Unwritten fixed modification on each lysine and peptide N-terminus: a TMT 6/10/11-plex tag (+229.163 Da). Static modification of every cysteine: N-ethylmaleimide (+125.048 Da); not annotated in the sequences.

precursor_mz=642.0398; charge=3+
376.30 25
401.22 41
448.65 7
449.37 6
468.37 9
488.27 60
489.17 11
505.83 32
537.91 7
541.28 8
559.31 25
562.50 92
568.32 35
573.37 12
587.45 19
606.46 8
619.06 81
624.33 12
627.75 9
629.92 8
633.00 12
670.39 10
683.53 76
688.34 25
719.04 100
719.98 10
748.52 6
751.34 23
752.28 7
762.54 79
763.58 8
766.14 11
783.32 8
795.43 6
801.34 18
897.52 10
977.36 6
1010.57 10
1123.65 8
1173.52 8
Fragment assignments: 401.22 -> y3 +PER, 488.27 -> y4 +S, 559.31 -> y5 +A, 688.34 -> y6 +E, 801.34 -> y7 +L, 897.52 -> b6, 1010.57 -> b7 +L, 505.83 -> b7^2, 1123.65 -> b8 +L, 562.50 -> b8^2, 619.06 -> b9^2 +L, 683.53 -> b10^2 +E, 719.04 -> b11^2 +A, 762.54 -> b12^2 +S, 541.28 -> y5-H2O, 670.39 -> y6-H2O, 783.32 -> y7-H2O, 448.65 -> y8-H2O^2, 489.17 -> y4 M+1
Leading candidate: QTPLIDLLLEASPER (0.99)
Monoisotopic mass: 1923.0880 Da | Mass error: +5.0 ppm | Share of listed intensity explained: 74% | Taxon: Mus musculus | Neutral mass: 1923.098 Da | Residues the ladder does not order: Q1-D6, P13-R15

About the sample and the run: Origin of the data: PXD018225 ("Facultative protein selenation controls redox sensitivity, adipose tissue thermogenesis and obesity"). Sample organism: Mus musculus. The digestion used trypsin. Note that the data were acquired on LTQ Orbitrap Velos with CID fragmentation. Fragments were measured at unit resolution, so match them within 0.5 m/z.